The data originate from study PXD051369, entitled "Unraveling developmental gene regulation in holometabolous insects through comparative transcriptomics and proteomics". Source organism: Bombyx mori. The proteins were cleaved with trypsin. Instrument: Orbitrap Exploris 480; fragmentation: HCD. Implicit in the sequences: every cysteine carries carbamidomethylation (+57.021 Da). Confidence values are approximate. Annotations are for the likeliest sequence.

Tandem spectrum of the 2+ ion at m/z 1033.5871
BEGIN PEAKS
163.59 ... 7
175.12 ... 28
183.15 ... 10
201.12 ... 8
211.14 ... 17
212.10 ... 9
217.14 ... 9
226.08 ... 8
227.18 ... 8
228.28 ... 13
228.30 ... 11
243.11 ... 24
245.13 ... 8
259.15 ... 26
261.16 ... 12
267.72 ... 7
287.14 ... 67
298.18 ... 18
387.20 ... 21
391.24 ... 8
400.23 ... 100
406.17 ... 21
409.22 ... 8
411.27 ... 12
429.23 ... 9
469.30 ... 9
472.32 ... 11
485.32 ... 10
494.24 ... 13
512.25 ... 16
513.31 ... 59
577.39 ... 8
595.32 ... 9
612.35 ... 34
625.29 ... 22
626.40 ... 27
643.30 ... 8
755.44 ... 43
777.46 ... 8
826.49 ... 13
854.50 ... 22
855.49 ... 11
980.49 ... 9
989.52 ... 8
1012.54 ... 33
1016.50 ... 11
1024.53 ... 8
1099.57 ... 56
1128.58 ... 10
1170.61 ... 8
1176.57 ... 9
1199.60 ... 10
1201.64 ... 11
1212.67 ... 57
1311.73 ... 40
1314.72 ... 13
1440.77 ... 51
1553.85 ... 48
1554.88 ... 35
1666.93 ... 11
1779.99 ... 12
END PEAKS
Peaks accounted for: 175.12 = y1 | 183.15 = int(LP-CO) | 201.12 = int(IS) | 211.14 = int(LP) | 217.14 = int(ML-CO) | 227.18 = int(LL) | 245.13 = int(ML) | 259.15 = a2 | 287.14 = b2 | 387.20 = y3 | 400.23 = b3 | 469.30 = int(LLLE) | 513.31 = b4 | 595.32 = y5-NH3 | 612.35 = y5 | 626.40 = b5 | 755.44 = b6 | 826.49 = y7 | 854.50 = b7 | 1012.54 = y9 | 1099.57 = y10 | 1212.67 = y11 | 1311.73 = y12 | 1440.77 = y13 | 1553.85 = y14 | 1666.93 = y15
Possible identities:
1. [Acetyl]-LMLLLEVISGETLPKPDR 0.85
Calculated monoisotopic mass: 2065.1493 Da
Mass error: +5.0 ppm
Matched intensity: 66%
Bonds covered: 12 of 17